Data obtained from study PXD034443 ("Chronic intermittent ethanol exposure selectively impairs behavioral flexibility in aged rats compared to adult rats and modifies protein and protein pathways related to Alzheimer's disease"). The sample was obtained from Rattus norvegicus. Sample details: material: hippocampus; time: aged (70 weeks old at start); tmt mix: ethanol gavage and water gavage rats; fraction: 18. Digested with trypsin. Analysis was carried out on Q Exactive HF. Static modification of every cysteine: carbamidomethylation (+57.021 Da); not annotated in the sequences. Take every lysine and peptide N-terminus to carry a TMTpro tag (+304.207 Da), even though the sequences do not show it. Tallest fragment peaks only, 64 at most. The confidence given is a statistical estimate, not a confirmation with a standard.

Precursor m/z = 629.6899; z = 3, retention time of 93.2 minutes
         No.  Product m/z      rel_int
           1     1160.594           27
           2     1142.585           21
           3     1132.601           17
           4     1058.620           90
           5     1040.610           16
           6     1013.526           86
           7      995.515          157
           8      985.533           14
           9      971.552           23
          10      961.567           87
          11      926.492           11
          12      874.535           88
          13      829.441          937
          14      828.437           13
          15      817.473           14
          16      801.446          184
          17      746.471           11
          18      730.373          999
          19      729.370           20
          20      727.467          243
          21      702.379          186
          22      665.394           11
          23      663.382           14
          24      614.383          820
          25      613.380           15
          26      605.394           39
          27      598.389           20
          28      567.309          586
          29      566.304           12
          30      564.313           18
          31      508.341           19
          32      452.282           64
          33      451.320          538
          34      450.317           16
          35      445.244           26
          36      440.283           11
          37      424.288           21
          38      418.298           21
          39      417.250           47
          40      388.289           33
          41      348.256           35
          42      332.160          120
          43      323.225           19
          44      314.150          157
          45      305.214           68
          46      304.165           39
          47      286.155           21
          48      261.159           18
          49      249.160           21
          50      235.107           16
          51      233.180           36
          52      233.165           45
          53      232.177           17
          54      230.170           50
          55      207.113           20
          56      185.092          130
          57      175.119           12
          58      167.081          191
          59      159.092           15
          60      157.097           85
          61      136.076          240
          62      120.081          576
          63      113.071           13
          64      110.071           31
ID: FDYVPSFLYK 99%
Precursor mass error: +0.2 ppm | Explained intensity: 91% | From protein: SMCR8-C9orf72 complex subunit (Smcr8, D3ZJR6) | Position in protein: 925-934 | Measured neutral mass: 1886.048 Da
What each peak is: y1 = 451.320; y2 = 614.383; y3 = 727.467; y4 = 874.535; y5 = 961.567; y6 = 1058.620; b1 = 452.282; b2 = 567.309; b3 = 730.373; b4 = 829.441; b5 = 926.492; b6 = 1013.526; b7 = 1160.594; y6-H2O = 1040.610; b6-H2O = 995.515; b7-H2O = 1142.585; a1 = 424.288; a3 = 702.379; a4 = 801.446; a6 = 985.533; a7 = 1132.601; internal-PS-CO = 157.097; internal-PS-H2O = 167.081; internal-PS = 185.092; internal-SF-CO = 207.113; internal-FL-CO = 233.165; internal-SF = 235.107; internal-FL = 261.159; internal-PSF-H2O = 314.150; internal-PSF = 332.160; internal-PSFL = 445.244; immonium F = 120.081; immonium Y = 136.076; whole tag = 305.214